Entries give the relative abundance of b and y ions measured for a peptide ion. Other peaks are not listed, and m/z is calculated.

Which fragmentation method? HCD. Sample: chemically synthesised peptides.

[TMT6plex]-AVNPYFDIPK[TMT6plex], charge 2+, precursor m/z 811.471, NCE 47
'301.2073','100' b1;
'376.2757','25' y1;
'400.2757','41' b2;
'473.3285','71' y2;
'514.3187','48' b3;
'586.4125','6' y3;
'611.3714','5' b4;
'701.4395','2' y4;
'774.4348','3' b5;
'1036.5302','6' b7

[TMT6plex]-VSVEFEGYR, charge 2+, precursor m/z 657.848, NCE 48
'175.1190','100' y1;
'329.2386','40' b1;
'338.1823','7' y2;
'395.2037','43' y3;
'416.2707','44' b2;
'515.3391','23' b3;
'524.2463','3' y4;
'644.3817','42' b4;
'671.3148','12' y5;
'791.4501','7' b5;
'800.3574','3' y6;
'899.4258','2' y7;
'920.4927','4' b6;
'977.5141','2' b7;
'986.4578','6' y8

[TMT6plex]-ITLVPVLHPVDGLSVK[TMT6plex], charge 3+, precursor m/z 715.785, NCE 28
'343.2543','6' b1;
'376.2757','15' y1;
'444.3019','1' b2;
'475.3441','7' y2;
'522.3185','64' y8++;
'551.8629','100' b8++;
'557.3860','7' b3;
'562.3762','18' y3;
'590.8480','26' y9++;
'600.3893','5' b9++;
'647.3900','5' y10++;
'649.9235','20' b10++;
'656.4544','42' b4;
'675.4603','5' y4;
'707.4370','45' b11++;
'732.4817','35' y5;
'735.9477','8' b12++;
'745.4506','9' y12++;
'792.4897','10' b13++;
'836.0058','5' b14++;
'847.5087','27' y6;
'852.5756','22' b6;
'902.0507','4' y15++;
'946.5771','8' y7;
'965.6597','51' b7;
'1043.6299','82' y8;
'1102.7186','15' b8;
'1180.6887','3' y9

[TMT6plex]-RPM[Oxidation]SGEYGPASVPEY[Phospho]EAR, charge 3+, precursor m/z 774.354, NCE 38
'175.1190','14' y1;
'246.1561','17' y2;
'375.1987','2' y3;
'386.2713','6' b1;
'422.6655','37' y6++;
'452.2314','9' b6++;
'533.7631','5' b7++;
'562.2738','16' b8++;
'599.7606','2' y10++;
'610.8002','9' b9++;
'618.2283','12' y4;
'646.3188','19' b10++;
'689.8348','20' b11++;
'739.3690','4' b12++;
'747.2709','6' y5;
'844.3237','100' y6;
'903.4556','4' b6;
'943.3921','10' y7;
'1030.4241','16' y8;
'1066.5189','2' b7;
'1101.4612','8' y9;
'1123.5404','8' b8;
'1198.5140','6' y10;
'1255.5354','4' y11;
'1378.6622','2' b11;
'1418.5988','1' y12;
'1477.7307','1' b12

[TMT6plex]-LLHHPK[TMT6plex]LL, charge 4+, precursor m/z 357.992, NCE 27
'132.1019','10' y1;
'244.1569','2' b4+++;
'245.1860','7' y2;
'297.2023','7' b3++;
'343.2543','13' b1;
'350.2520','5' y4++;
'365.7317','33' b4++;
'395.5938','100' b6+++;
'414.2581','6' b5++;
'418.7814','2' y5++;
'433.2885','20' b7+++;
'456.3383','15' b2;
'487.3109','3' y6++;
'593.3973','54' b3;
'602.4438','3' y3;
'699.4966','5' y4;
'730.4562','2' b4

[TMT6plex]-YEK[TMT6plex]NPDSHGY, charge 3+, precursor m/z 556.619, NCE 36
'182.0812','6' y1;
'239.1026','5' y2;
'376.1616','9' y3;
'393.2336','3' b1;
'440.2707','7' b3++;
'463.1936','6' y4;
'497.2921','31' b4++;
'522.2761','4' b2;
'545.8185','3' b5++;
'603.3320','100' b6++;
'646.8480','56' b7++;
'715.3774','2' b8++

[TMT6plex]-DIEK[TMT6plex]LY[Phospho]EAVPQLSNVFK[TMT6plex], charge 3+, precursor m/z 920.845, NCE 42
'345.1971','46' b1;
'376.2757','75' y1;
'458.2812','18' b2;
'472.7945','18' b4++;
'523.3442','91' y2;
'529.3365','28' b5++;
'581.3451','2' y8++;
'587.3238','27' b3;
'622.4125','27' y3;
'650.8514','25' b6++;
'666.3979','8' y10++;
'715.3726','100' b7++;
'736.4555','24' y4;
'750.8912','70' b8++;
'800.4254','24' b9++;
'823.4875','45' y5;
'912.9811','2' b11++;
'936.5716','26' y6;
'944.5817','11' b4;
'1057.6658','7' b5;
'1064.6301','7' y7;
'1161.6830','38' y8;
'1300.6954','3' b6;
'1429.7380','8' b7;
'1500.7751','7' b8;
'1599.8435','4' b9

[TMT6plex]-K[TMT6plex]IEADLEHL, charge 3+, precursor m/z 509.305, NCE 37
'269.1608','13' y2;
'294.2177','3' b1++;
'350.7597','2' b2++;
'415.2810','7' b3++;
'450.7996','3' b4++;
'508.3130','100' b5++;
'564.8551','22' b6++;
'587.4281','1' b1;
'629.3764','30' b7++;
'1015.6188','2' b5